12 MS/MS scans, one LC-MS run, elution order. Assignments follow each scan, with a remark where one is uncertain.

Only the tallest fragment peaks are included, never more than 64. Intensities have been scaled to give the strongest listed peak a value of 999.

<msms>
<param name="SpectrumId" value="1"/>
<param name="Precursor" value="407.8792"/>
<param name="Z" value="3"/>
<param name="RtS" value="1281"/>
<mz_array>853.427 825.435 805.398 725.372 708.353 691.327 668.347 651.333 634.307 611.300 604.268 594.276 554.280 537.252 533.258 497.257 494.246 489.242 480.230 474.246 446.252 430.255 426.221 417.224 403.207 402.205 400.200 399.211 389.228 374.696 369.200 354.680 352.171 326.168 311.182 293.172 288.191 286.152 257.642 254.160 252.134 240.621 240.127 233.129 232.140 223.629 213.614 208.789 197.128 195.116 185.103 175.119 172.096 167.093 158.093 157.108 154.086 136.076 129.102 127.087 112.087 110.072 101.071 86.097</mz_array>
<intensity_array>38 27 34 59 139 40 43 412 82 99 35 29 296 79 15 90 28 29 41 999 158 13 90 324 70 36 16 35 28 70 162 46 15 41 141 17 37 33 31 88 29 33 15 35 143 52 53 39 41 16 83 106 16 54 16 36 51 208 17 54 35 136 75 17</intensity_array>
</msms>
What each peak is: nothing assigned
Sequence: no peptide assigned
Observed mass: 1220.616 Da

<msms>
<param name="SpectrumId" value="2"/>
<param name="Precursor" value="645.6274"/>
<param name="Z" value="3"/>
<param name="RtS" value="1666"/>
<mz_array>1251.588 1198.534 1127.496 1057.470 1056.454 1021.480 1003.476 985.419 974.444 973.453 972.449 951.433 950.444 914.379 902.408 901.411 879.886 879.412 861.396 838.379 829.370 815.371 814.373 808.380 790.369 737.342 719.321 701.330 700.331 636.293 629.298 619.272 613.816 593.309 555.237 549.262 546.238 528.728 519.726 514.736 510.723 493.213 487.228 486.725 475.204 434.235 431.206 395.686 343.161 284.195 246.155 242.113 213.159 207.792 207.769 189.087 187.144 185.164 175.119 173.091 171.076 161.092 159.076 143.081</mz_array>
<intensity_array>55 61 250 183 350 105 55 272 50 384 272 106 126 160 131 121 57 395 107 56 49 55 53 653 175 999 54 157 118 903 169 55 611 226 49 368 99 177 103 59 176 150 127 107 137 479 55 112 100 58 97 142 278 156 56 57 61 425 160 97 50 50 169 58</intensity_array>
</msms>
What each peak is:
175.119: y(1) +R
246.155: y(2) +A
434.235: y(4) +ST
549.262: y(5) +D
636.293: y(6) +S
737.342: y(7) +T
808.380: y(8) +A
879.412: y(9) +A
950.444: y(10) +A
1021.480: y(11) +A
1251.588: y(13) +TE
838.379: y(17)²⁺
159.076: b(2) +AS
914.379: b(9)
985.419: b(10) +A
493.213: b(10)²⁺
1056.454: b(11) +A
528.728: b(11)²⁺
1127.496: b(12) +A
1198.534: b(13) +A
619.272: y(6)-NH3
719.321: y(7)-H2O
790.369: y(8)-H2O
395.686: y(8)-H2O²⁺
861.396: y(9)-H2O
431.206: y(9)-H2O²⁺
1003.476: y(11)-H2O
829.370: y(17)-H2O²⁺
879.886: y(18)-H2O²⁺
242.113: b(3)-H2O
343.161: b(4)-H2O
519.726: b(11)-H2O²⁺
555.237: b(12)-H2O²⁺
143.081: internal AA
161.092: internal ST-CO
171.076: internal ST-H2O
173.091: internal AT
189.087: internal ST
Sequence: ASTTGEHTEAAAATSDSTAR, 0.99
Mass error: -0.5 ppm | Backbone bonds with an ion: 13 of 19 | Protein: YncI copper-binding domain-containing protein (RAM_00475, A0A9R0NQ68) | Location: 201-220 | Observed mass: 1933.860 Da

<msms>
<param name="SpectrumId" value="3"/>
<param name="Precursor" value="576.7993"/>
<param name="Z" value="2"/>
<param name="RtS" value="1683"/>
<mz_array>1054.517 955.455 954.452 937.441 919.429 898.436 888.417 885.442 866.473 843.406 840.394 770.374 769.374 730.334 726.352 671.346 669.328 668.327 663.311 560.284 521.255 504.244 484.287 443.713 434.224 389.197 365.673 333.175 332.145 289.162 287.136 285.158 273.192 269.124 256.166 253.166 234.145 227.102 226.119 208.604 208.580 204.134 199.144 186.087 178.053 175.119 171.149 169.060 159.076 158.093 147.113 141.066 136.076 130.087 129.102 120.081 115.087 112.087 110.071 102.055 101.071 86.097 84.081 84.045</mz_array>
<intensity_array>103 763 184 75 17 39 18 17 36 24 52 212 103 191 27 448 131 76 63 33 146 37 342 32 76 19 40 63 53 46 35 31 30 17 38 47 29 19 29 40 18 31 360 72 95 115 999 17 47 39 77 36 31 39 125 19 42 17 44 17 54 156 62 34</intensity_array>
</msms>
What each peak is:
147.113: y(1) +K
333.175: y(2) +E(+57.02)
434.224: y(3) +T
521.255: y(4) +S
668.327: y(5) +F
769.374: y(6) +T
954.452: y(8) +GQ
199.144: b(2) +VV
256.166: b(3) +G
129.102: y(1)-H2O
130.087: y(1)-NH3
171.149: a(2)
269.124: internal GQT-H2O
285.158: internal VGQ
287.136: internal GQT
84.045: Q-NH3 immonium
84.081: K-NH3 immonium
101.071: Q immonium
120.081: F immonium
Sequence: VVGQTFSTE(+57.02)K, 0.75
Observed mass: 1151.584 Da

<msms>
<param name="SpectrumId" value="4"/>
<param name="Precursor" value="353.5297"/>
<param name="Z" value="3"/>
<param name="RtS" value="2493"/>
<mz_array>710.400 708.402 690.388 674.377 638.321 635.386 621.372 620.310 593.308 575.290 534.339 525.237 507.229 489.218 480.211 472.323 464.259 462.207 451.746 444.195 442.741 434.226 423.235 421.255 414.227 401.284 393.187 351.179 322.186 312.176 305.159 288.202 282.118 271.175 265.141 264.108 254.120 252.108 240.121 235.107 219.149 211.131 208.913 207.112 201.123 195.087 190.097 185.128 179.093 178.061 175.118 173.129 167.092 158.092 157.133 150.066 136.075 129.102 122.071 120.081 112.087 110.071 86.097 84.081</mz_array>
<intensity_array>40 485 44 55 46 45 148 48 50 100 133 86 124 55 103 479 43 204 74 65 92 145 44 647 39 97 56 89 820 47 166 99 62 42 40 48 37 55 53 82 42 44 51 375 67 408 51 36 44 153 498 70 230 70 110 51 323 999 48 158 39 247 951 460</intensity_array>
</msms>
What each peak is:
175.118: y(1) +R
322.186: y(2) +F
421.255: y(3) +V
211.131: y(3)²⁺
534.339: y(4) +L
621.372: y(5) +S
708.402: y(6) +S
423.235: y(7)²⁺ +H
451.746: y(8)²⁺ +G
351.179: b(3) +(+57.02)-VGH
525.237: b(5) +SS
638.321: b(6) +L
158.092: y(1)-NH3
305.159: y(2)-NH3
690.388: y(6)-H2O
414.227: y(7)-H2O²⁺
507.229: b(5)-H2O
254.120: b(5)-H2O²⁺
620.310: b(6)-H2O
129.102: a(1)
167.092: internal GH-CO
173.129: internal SL-CO
195.087: internal GH
201.123: internal SL
264.108: internal GHS-H2O
282.118: internal GHS
86.097: L/I immonium
110.071: H immonium
112.087: R-NH3 immonium
120.081: F immonium
Sequence: (+57.02)-VGHSSLVFR, 0.80; or VGH(+57.02)SSLVFR, 0.10
Too few site-determining ions to place the modification firmly.
Protein: FHA domain-containing protein (RAM_00285, A0A9R0NQ35) | Location: 400-408 | Observed mass: 1057.567 Da

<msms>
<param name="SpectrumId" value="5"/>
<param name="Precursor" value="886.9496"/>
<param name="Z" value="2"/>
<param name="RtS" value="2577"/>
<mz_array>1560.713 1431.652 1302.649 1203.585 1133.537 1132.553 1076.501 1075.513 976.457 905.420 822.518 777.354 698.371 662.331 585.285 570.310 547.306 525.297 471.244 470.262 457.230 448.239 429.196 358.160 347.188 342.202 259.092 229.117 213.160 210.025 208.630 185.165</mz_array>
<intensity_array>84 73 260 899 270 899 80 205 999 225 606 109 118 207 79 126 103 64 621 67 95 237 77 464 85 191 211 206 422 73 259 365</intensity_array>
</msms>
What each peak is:
347.188: y(3) +AEK
448.239: y(4) +T
547.306: y(5) +V
662.331: y(6) +D
777.354: y(7) +D
905.420: y(8) +Q
976.457: y(9) +A
1075.513: y(10) +V
1132.553: y(11) +G
1203.585: y(12) +A
1302.649: y(13) +V
1560.713: y(15) +EE
213.160: b(2) +IV
342.202: b(3) +E
471.244: b(4) +E
570.310: b(5) +V
698.371: b(7) +AG
185.165: a(2)
229.117: internal VE
259.092: internal EE
358.160: internal VEE
429.196: internal EEVA
457.230: internal VEEV
Sequence: IVEEVAGVAQDDVTAEK, 0.99
Mass error: +0.4 ppm | Backbone bonds with an ion: 13 of 16 | Protein: Acyl carrier protein (acpP, A0A9R0NU02) | Location: 14-30 | Observed mass: 1771.885 Da

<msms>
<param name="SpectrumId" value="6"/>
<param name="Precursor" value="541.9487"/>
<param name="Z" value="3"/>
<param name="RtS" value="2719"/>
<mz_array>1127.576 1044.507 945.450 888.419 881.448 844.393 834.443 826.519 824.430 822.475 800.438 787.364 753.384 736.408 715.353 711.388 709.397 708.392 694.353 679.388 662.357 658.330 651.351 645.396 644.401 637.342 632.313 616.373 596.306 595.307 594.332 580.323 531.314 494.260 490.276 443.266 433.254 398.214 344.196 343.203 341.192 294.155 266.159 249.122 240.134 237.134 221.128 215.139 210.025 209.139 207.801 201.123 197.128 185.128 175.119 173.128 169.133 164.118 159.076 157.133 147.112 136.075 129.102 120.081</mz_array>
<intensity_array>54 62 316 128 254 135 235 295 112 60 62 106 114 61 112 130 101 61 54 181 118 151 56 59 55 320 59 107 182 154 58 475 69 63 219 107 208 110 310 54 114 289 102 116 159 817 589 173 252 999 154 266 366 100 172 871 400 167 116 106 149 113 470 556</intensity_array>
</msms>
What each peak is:
147.112: y(1) +K
341.192: y(2) +H(+57.02)
398.214: y(3) +G
715.353: y(6) +AM(+15.99)V
844.393: y(7) +E
945.450: y(8) +T
1044.507: y(9) +V
694.353: y(12)²⁺ +PVF
237.134: b(2) +HV
433.254: b(4) +PV
580.323: b(5) +F
679.388: b(6) +V
129.102: y(1)-H2O
881.448: y(8)-CH4SO
1127.576: y(10)-CH4SO
662.357: y(12)-CH4SO²⁺
209.139: a(2)
344.196: internal PVF
443.266: internal VPVF
120.081: F immonium
Sequence: HVPVFVTEAM(+15.99)VGH(+57.02)K, 0.55; or HVPVFVTE(+57.02)AM(+15.99)VGHK, 0.20
Too few site-determining ions to place the modification firmly.
Observed mass: 1622.824 Da

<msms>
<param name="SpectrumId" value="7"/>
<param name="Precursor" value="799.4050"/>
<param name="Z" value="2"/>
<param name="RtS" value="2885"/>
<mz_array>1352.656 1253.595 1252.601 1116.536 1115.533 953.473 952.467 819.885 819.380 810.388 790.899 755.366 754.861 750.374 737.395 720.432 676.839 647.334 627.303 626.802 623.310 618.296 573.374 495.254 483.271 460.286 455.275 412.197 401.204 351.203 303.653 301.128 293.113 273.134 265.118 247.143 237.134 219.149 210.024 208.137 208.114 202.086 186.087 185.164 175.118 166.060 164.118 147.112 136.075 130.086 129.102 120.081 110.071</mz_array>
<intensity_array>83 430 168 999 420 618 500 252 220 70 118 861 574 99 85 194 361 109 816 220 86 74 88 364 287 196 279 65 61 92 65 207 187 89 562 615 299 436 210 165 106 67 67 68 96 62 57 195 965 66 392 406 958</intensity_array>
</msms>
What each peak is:
147.112: y(1) +K
351.203: y(3) +GF
495.254: y(5) +GS
623.310: y(6) +Q
952.467: y(9) +SEI
1115.533: y(10) +Y
1252.601: y(11) +H
626.802: y(11)²⁺
247.143: b(2) +VF
483.271: b(4) +VH
129.102: y(1)-H2O
130.086: y(1)-NH3
219.149: a(2)
455.275: a(4)
790.899: precursor-NH3²⁺
110.071: H immonium
120.081: F immonium
136.075: Y immonium
Sequence: VFVHYSEIQGSGFK, 0.99
Mass error: +1.1 ppm | Backbone bonds with an ion: 8 of 13 | Protein: Cold shock protein CspA (RAM_23000, A0A9R0U9V4) | Location: 27-40 | Observed mass: 1596.795 Da

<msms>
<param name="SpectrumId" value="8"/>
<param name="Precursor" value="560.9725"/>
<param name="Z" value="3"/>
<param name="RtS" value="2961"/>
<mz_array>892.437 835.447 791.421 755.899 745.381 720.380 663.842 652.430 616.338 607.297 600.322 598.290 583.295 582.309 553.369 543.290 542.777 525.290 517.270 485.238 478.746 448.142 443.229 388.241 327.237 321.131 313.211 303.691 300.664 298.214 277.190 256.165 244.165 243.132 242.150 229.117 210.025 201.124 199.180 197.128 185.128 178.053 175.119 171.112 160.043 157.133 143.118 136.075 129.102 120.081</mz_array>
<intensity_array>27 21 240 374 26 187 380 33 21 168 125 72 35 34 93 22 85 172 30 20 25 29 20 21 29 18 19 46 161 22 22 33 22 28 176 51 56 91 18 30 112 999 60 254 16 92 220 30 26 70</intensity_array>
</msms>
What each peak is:
175.119: y(1) +R
600.322: y(4) +PD(+57.02)R
300.664: y(4)²⁺
443.229: y(7)²⁺ +GID
478.746: y(8)²⁺ +A
542.777: y(9)²⁺ +Q
607.297: y(10)²⁺ +E
663.842: y(11)²⁺ +L
720.380: y(12)²⁺ +L
755.899: y(13)²⁺ +A
791.421: y(14)²⁺ +A
171.112: b(2) +VA
242.150: b(3) +A
313.211: y(2)-H2O
243.132: y(3)-H2O²⁺
582.309: y(4)-H2O
583.295: y(4)-NH3
598.290: y(10)-H2O²⁺
745.381: b(14)-NH3²⁺
143.118: a(2)
157.133: internal AL-CO
185.128: internal AL
201.124: internal ID-CO
229.117: internal ID
256.165: internal AAL
298.214: internal ALL
Sequence: VAALLEQAGIDPD(+57.02)RR, 0.65
Observed mass: 1679.896 Da

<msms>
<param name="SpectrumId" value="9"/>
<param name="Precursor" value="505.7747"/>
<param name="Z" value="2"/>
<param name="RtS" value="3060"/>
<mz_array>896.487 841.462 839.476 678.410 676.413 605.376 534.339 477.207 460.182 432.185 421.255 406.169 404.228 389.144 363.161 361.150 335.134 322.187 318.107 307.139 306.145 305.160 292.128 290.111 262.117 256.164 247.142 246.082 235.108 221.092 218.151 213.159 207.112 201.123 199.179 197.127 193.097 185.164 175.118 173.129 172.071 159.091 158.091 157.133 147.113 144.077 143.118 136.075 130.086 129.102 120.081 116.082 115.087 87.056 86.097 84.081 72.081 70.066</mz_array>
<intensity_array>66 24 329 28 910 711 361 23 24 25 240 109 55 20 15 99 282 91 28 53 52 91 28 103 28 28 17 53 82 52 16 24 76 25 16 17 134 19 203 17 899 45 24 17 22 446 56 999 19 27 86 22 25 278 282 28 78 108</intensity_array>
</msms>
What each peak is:
175.118: y(1) +R
322.187: y(2) +F
421.255: y(3) +V
534.339: y(4) +I
605.376: y(5) +A
676.413: y(6) +A
839.476: y(7) +Y
172.071: b(2) +(+57.02)-GG
335.134: b(3) +Y
406.169: b(4) +A
477.207: b(5) +A
158.091: y(1)-NH3
305.160: y(2)-NH3
404.228: y(3)-NH3
87.056: a(1)
144.077: a(2)
307.139: a(3)
185.164: internal IV-CO
193.097: internal GY-CO
207.112: internal YA-CO
213.159: internal IV
221.092: internal GY
235.108: internal YA
247.142: internal VF
256.164: internal AAI
292.128: internal GYA
306.145: internal YAA
72.081: V immonium
86.097: L/I immonium
120.081: F immonium
136.075: Y immonium
Sequence: (+57.02)-GGYAAIVFR, 0.65
Observed mass: 1009.535 Da

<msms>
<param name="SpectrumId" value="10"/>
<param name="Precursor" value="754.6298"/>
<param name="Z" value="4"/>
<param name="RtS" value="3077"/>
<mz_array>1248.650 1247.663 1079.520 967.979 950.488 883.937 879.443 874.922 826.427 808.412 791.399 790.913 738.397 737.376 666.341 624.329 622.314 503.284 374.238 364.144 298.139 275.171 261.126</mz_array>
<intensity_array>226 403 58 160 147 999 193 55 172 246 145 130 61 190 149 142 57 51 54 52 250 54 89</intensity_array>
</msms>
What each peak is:
275.171: y(3) +AGK
374.238: y(4) +V
503.284: y(5) +E
666.341: y(6) +Y
737.376: y(7) +A
808.412: y(8) +A
879.443: y(9) +A
950.488: y(10) +A
1079.520: y(11) +E
790.913: b(14)²⁺
826.427: b(15)²⁺ +A
883.937: b(16)²⁺ +D
967.979: b(18)²⁺ +PA
791.399: y(8)-NH3
1247.663: b(11)-H2O
1248.650: b(11)-NH3
874.922: b(16)-H2O²⁺
298.139: internal PAE
Sequence: DRYVPAVTLLHDAEADPAEAAAAYEVAGK selected as M+2, 0.90
Backbone bonds with an ion: 12 of 28 | Protein: Cytochrome P450 (RAM_03150, A0A9R0NR61) | Location: 165-193 | Observed mass: 3014.490 Da (M+2 peak)

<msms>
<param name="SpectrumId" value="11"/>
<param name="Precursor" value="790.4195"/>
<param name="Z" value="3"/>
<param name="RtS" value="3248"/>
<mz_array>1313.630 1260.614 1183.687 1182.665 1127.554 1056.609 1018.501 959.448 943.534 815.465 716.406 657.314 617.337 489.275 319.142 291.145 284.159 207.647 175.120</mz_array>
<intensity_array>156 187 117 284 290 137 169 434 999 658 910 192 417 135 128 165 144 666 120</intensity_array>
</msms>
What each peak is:
175.120: y(1) +R
489.275: y(4) +SNL
617.337: y(5) +Q
716.406: y(6) +V
815.465: y(7) +V
943.534: y(8) +Q
1056.609: y(9) +L
959.448: b(8)
1127.554: b(10) +PA
1313.630: b(11) +W
657.314: b(11)²⁺
Sequence: ESFGD(+57.02)RPIPAWLQVVQSNLR, 0.15; or E(+57.02)SFGDRPIPAWLQVVQSNLR, 0.15
Too few site-determining ions to place the modification firmly.
Observed mass: 2368.237 Da

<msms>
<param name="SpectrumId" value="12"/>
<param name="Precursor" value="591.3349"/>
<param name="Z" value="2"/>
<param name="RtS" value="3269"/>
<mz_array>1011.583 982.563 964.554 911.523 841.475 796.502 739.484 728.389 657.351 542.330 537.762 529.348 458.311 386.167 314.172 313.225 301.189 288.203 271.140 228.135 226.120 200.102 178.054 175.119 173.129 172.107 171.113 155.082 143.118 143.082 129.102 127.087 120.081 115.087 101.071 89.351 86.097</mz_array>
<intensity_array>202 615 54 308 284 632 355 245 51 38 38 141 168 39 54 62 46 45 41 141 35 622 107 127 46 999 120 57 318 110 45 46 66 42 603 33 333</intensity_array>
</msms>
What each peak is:
175.119: y(1) +R
288.203: y(2) +L
458.311: y(4) +GI
529.348: y(5) +A
739.484: y(7) +PL
796.502: y(8) +G
911.523: y(9) +D
982.563: y(10) +A
200.102: b(2) +(+57.02)-AA
271.140: b(3) +A
386.167: b(4) +D
964.554: y(10)-H2O
101.071: a(1)
172.107: a(2)
115.087: internal AA-CO
127.087: internal GP-CO
143.082: internal AA
143.118: internal GI-CO
155.082: internal GP
171.113: internal GI
86.097: L/I immonium
Sequence: (+57.02)-AAADGPLAGILR, 0.60
Observed mass: 1180.655 Da

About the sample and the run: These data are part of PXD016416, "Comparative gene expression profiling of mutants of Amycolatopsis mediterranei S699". Organism(s): Amycolatopsis mediterranei S699. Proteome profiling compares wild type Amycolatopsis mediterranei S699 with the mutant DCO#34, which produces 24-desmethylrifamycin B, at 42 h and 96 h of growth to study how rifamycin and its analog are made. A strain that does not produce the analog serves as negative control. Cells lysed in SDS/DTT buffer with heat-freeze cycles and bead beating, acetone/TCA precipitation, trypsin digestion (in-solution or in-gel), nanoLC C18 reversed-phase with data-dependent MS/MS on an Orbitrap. Recorded for this sample: material: cells. Protease used: trypsin. The experiment used Q Exactive as its mass spectrometer.